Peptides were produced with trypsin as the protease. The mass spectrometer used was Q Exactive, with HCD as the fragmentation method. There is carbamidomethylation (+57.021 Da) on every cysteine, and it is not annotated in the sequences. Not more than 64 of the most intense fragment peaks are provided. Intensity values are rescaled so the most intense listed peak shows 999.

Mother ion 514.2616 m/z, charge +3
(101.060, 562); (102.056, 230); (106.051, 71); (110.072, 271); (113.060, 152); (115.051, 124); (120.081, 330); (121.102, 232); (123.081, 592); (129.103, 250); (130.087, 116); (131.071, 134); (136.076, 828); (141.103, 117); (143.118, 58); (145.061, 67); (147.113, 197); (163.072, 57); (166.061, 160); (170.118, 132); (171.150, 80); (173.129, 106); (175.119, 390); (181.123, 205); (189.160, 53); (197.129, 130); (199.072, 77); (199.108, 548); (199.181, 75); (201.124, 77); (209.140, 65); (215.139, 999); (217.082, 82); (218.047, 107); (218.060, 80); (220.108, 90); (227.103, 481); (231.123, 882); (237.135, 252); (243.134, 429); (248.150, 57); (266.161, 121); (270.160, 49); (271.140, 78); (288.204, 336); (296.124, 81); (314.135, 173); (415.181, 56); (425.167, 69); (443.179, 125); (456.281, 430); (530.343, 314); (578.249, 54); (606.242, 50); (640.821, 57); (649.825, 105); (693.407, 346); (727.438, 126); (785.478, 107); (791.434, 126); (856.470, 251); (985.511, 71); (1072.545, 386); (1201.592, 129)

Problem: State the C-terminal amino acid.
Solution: R = arginine.

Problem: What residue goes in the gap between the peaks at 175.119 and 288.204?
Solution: A gap of 113.085 fits leucine or isoleucine (L/I), residue mass 113.084.

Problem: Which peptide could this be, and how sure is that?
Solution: LEPESEYYK(+114.04)LR
How sure: 0.99

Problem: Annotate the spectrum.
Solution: imm E 102.06, imm Y 136.08, y1 175.12, a2 215.14, b2 243.13, y2 288.20, int PES-H2O 296.12, int PES 314.14, int EPES 443.18, y3 530.34, int PESEY 606.24, y9-H2O^2+ 640.82, y9^2+ 649.83, y4 693.41, y5 856.47, y6 985.51, y7 1072.55, y8 1201.59

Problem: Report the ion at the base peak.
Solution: m/z 215.139 represents a2, namely the first 2 residues (LE), charge 1+, minus CO.